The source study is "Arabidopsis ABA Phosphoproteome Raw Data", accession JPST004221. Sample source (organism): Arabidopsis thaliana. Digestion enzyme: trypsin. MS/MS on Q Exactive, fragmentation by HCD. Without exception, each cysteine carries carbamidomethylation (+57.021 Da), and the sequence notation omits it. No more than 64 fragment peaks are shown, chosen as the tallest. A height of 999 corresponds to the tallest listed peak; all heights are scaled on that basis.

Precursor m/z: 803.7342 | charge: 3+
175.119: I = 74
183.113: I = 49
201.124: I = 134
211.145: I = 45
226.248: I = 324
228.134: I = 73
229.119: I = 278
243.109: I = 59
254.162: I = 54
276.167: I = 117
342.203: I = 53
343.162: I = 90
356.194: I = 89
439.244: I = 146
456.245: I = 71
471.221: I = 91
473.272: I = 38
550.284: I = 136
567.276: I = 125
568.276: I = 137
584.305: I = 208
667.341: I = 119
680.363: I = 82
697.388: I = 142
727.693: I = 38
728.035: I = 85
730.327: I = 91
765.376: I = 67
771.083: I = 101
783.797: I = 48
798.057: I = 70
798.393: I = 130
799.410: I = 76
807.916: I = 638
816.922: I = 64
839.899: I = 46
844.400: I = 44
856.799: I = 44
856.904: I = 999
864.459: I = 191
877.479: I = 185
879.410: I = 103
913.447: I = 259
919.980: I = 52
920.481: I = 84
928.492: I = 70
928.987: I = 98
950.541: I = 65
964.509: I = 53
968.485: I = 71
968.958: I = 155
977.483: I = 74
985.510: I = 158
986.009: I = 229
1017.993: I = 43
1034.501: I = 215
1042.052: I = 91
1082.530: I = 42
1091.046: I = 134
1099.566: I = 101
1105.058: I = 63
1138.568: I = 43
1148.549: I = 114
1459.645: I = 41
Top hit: IDLNQIPRPGS(ph)SSSPIVYETR [0.70] or IDLNQIPRPGSS(ph)SSPIVYETR [0.10] or IDLNQIPRPGSSS(ph)SPIVYETR [0.10]
The site of the modification is ambiguous.
Precursor neutral mass: 2408.181 Da
Identified fragments, taking the likeliest candidate:
175.119: I = 74 (y(1))
183.113: I = 49 (n/a)
201.124: I = 134 (a(2))
211.145: I = 45 (int IP)
226.248: I = 324 (n/a)
228.134: I = 73 (int LN)
229.119: I = 278 (b(2))
243.109: I = 59 (int NQ)
254.162: I = 54 (int PR)
276.167: I = 117 (y(2))
342.203: I = 53 (b(3))
343.162: I = 90 (int DLN)
356.194: I = 89 (int LNQ)
439.244: I = 146 (y(7)(2+))
456.245: I = 71 (b(4))
471.221: I = 91 (int DLNQ)
473.272: I = 38 (n/a)
550.284: I = 136 (n/a)
567.276: I = 125 (b(5)-17)
568.276: I = 137 (y(4))
584.305: I = 208 (b(5))
667.341: I = 119 (y(5))
680.363: I = 82 (b(6)-17)
697.388: I = 142 (b(6))
727.693: I = 38 (y(19)(3+))
728.035: I = 85 (n/a)
730.327: I = 91 (y(13)(2+))
765.376: I = 67 (n/a)
771.083: I = 101 (n/a)
783.797: I = 48 (n/a)
798.057: I = 70 (precursor-17(3+))
798.393: I = 130 (precursor-17(3+) isotope)
799.410: I = 76 (n/a)
807.916: I = 638 (y(15)-98(2+))
816.922: I = 64 (n/a)
839.899: I = 46 (n/a)
844.400: I = 44 (n/a)
856.799: I = 44 (n/a)
856.904: I = 999 (y(15)(2+))
864.459: I = 191 (y(16)-98(2+))
877.479: I = 185 (y(7))
879.410: I = 103 (n/a)
913.447: I = 259 (y(16)(2+))
919.980: I = 52 (n/a)
920.481: I = 84 (n/a)
928.492: I = 70 (y(17)-98(2+))
928.987: I = 98 (y(17)-98(2+) isotope)
950.541: I = 65 (b(8))
964.509: I = 53 (y(8))
968.485: I = 71 (n/a)
968.958: I = 155 (y(17)-17(2+))
977.483: I = 74 (y(17)(2+))
985.510: I = 158 (y(18)-98(2+))
986.009: I = 229 (y(18)-98(2+) isotope)
1017.993: I = 43 (n/a)
1034.501: I = 215 (y(18)(2+))
1042.052: I = 91 (y(19)-98(2+))
1082.530: I = 42 (y(19)-17(2+))
1091.046: I = 134 (y(19)(2+))
1099.566: I = 101 (y(20)-98(2+))
1105.058: I = 63 (n/a)
1138.568: I = 43 (y(10))
1148.549: I = 114 (y(20)(2+))
1459.645: I = 41 (y(13))